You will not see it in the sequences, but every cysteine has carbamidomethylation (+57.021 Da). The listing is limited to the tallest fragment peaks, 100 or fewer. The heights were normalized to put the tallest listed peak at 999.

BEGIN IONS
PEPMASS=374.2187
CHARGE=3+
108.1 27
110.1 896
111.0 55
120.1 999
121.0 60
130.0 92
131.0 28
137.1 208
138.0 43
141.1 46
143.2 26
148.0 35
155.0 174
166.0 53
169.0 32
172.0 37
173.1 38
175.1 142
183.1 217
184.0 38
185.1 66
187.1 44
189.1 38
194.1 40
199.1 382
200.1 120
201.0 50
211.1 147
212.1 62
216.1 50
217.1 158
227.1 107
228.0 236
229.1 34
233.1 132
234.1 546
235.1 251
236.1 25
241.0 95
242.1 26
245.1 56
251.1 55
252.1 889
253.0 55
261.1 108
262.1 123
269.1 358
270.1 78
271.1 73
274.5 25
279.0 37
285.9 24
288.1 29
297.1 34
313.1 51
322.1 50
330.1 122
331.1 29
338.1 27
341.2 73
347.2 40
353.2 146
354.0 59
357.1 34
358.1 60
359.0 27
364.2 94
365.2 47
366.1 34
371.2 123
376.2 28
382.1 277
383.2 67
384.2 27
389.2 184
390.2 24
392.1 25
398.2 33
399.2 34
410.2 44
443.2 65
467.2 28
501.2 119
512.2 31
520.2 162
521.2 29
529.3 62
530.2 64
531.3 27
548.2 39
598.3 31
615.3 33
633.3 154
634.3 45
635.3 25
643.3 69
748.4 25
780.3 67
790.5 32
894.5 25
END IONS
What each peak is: imm(H) = 110.1 | imm(F) = 120.1 | y1-H2O = 137.1 | y1 = 155.0 | a2 = 199.1 | b2 = 227.1 | y2-H2O = 234.1 | y2 = 252.1 | y4(2+) or y6(3+) = 261.1 | b3 = 341.2 | y3-H2O = 371.2 | y3 = 389.2 | y3 13C = 390.2 | y4 = 520.2 | y4 13C = 521.2 | y5 = 633.3 | y5 13C = 634.3 | y6 = 780.3 | y7 = 894.5
Likeliest peptide: ILNFLMHPK[Label:13C(6)15N(2)]
How sure: 99%
Modified residues: a heavy SILAC label on K9 | Elemental formula: C47[13C]6H85N11[15N]2O11S | Calculated mass: 1119.6354 Da | Source protein: Protein DEK (DEK, P35659) | Observed mass: 1119.634 Da | Residues whose order the peaks leave open: none

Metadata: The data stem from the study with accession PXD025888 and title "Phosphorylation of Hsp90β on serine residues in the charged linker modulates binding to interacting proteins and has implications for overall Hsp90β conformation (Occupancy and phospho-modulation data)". Organism(s): Homo sapiens. The experiment used Orbitrap Fusion as its mass spectrometer. Fragment m/z values are accurate only to about 0.5.